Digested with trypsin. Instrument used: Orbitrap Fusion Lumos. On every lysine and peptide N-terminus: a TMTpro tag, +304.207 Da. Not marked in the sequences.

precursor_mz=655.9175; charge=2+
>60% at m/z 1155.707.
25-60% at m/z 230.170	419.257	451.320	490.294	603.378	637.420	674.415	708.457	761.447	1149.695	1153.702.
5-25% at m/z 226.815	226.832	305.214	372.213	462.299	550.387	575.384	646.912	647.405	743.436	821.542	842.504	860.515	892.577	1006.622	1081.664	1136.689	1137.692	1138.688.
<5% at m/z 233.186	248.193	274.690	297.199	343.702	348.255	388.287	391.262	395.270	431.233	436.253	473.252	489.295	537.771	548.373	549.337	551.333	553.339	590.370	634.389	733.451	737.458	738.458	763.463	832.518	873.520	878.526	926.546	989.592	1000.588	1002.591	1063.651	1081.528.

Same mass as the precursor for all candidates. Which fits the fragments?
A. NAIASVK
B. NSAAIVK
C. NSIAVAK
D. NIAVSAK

Choose A, NAIASVK. In terms of matched b and y ions, the counts are 12 for A, 6 for B, 4 for C and 6 for D.

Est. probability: 99%
Peak identities: 305.21 cleaved tag, 391.26 a1, 419.26 b1, 451.32 y1, 462.30 a2, 490.29 b2, 550.39 y2, 575.38 a3, 603.38 b3, 637.42 y3, 646.91 precursor-H2O(2+), 647.41 precursor-NH3(2+), 674.42 b4, 708.46 y4, 733.45 a5, 743.44 b5-H2O, 761.45 b5, 821.54 y5, 832.52 a6, 842.50 b6-H2O, 860.52 b6, 892.58 y6